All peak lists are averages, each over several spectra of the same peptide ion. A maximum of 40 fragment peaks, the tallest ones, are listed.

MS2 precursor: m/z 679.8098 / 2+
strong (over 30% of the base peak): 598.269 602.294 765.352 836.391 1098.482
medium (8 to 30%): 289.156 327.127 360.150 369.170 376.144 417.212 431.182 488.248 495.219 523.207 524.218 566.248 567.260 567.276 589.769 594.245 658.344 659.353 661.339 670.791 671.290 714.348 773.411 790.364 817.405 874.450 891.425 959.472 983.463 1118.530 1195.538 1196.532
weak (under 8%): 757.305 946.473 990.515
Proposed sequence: YPDFAYNAQGGR (99%)
Calculated mass: 1357.6051 Da | Share of listed intensity explained: 72% | Bond coverage: 9 of 11
Ion assignments: 598.269: y11++, 765.352: y7, 836.391: y8, 1098.482: y10, 602.294: y6, 983.463: y9, 376.144: b3, 523.207: b4, 594.245: b5, 566.248: a5, 488.248: y5, 671.290: precursor-NH3++, 670.791: precursor-H2O++, 431.182: PDFA internal, 417.212: y4, 360.150: PDF internal, 524.218: b4 isotope, 1196.532: y11 isotope, 1195.538: y11, 289.156: y3, 495.219: a4, 757.305: b6

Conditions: Material from Zea mays was analysed. Fragmentation used: CID.